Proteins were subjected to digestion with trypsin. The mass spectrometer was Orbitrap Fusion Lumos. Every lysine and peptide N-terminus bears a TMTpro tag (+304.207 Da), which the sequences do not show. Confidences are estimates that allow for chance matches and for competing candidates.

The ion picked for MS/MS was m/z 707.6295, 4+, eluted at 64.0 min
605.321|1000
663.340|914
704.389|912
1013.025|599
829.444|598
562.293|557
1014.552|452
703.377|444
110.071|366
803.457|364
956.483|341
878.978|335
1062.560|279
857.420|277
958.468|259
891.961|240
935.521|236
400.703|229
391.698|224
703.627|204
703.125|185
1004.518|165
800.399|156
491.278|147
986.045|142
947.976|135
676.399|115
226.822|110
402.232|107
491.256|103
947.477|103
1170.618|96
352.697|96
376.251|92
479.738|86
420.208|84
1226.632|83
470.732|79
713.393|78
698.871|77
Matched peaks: 491.256 y4, 562.293 y5, 663.340 y6, 800.399 y7, 400.703 y7++, 857.420 y8, 958.468 y9, 479.738 y9++, 1170.618 y11, 891.961 y17++, 956.483 y18++, 1013.025 y19++, 1062.560 y20++, 1226.632 y23++, 376.251 b1, 491.278 b2, 605.321 b3, 704.389 b4, 803.457 b5, 829.444 b13++, 878.978 b14++, 935.521 b15++, 986.045 b16++, 1014.552 b17++, 391.698 y7-H2O++, 420.208 y8-H2O++, 470.732 y9-H2O++, 947.477 y18-H2O++, 947.976 y18-NH3++, 1004.518 y19-NH3++, 703.125 parent-H2O++++, 703.377 parent-NH3++++, 110.071 imm H, 703.627 parent-NH3++++ isotope
Peptide candidates: {"ADNVVLENGGRLDVLTGHTATNTR": 0.99}
Chemical formula: C112[13C]7H200N36[15N]2O41; Calculated mass: 2826.4909 Da; Precursor error: -0.7 ppm; Intensity explained: 95%; Bonds covered: 15 of 23